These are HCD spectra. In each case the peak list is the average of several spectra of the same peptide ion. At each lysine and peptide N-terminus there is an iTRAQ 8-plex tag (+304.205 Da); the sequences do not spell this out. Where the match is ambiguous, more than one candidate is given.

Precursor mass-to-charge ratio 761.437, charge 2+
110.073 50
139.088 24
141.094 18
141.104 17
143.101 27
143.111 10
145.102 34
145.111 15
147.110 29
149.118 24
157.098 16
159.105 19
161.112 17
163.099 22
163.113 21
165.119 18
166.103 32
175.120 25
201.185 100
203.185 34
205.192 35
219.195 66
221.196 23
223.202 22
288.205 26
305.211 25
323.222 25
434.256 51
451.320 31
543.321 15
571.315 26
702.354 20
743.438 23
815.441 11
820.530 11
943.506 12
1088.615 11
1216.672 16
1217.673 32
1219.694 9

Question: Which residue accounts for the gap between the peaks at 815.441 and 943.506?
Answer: Gap of 128.065 observed, consistent with residue mass 128.059 for glutamine (Q).

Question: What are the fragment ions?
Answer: y1 +K at 451.320, y4 +LQQ at 820.530, y6 +HM at 1088.615, b1 +E at 434.256, b2 +H at 571.315, b3 +M at 702.354, b4 +L at 815.441, b5 +Q at 943.506, a2 at 543.321, H immonium at 110.073, tag ion at 305.211

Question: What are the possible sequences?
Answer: EHMLQQK, probability 0.99

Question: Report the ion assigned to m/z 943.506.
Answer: The peak at m/z 943.506 is the ion b5, which here means the first 5 residues (EHMLQ), charge 1+.

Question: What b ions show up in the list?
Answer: b1, b2, b3, b4 and b5.